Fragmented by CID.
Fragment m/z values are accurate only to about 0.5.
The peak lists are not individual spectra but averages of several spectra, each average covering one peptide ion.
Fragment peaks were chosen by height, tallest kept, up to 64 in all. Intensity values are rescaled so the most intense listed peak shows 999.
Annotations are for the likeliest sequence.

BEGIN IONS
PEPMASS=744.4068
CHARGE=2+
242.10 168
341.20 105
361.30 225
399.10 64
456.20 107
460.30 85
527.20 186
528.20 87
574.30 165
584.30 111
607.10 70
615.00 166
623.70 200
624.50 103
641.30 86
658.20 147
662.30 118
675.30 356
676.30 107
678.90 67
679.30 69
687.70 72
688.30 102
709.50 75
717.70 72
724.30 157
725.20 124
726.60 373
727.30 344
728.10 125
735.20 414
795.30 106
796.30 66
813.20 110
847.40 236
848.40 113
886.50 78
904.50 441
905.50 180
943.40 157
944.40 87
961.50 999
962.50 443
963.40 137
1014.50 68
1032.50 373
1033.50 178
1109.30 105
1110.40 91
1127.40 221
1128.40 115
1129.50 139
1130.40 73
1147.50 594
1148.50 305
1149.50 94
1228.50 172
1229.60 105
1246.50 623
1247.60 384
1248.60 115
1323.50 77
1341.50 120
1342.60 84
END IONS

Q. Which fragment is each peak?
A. [(242.10, "b2"), (341.20, "b3"), (361.30, "y3"), (456.20, "b4"), (460.30, "y4"), (527.20, "b5"), (528.20, "b5 M+1"), (574.30, "y5"), (584.30, "b6"), (623.70, "y13^2"), (641.30, "b7"), (675.30, "y6"), (676.30, "y6 M+1"), (678.90, "y14-H2O^2"), (688.30, "y14^2"), (724.30, "b8-H2O"), (735.20, "parent-H2O^2"), (795.30, "b9-H2O"), (813.20, "b9"), (847.40, "y8"), (848.40, "y8 M+1"), (886.50, "y9-H2O"), (904.50, "y9"), (905.50, "y9 M+1"), (943.40, "y10-H2O"), (961.50, "y10"), (962.50, "y10 M+1"), (1014.50, "y11-H2O"), (1032.50, "y11"), (1033.50, "y11 M+1"), (1127.40, "b12"), (1128.40, "b12 M+1"), (1129.50, "y12-H2O"), (1147.50, "y12"), (1148.50, "y12 M+1"), (1228.50, "b13"), (1246.50, "y13"), (1247.60, "y13 M+1"), (1323.50, "b14-H2O"), (1341.50, "b14"), (1342.60, "b14 M+1")]

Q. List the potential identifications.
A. LQVDAGGTATNVTLK (99%)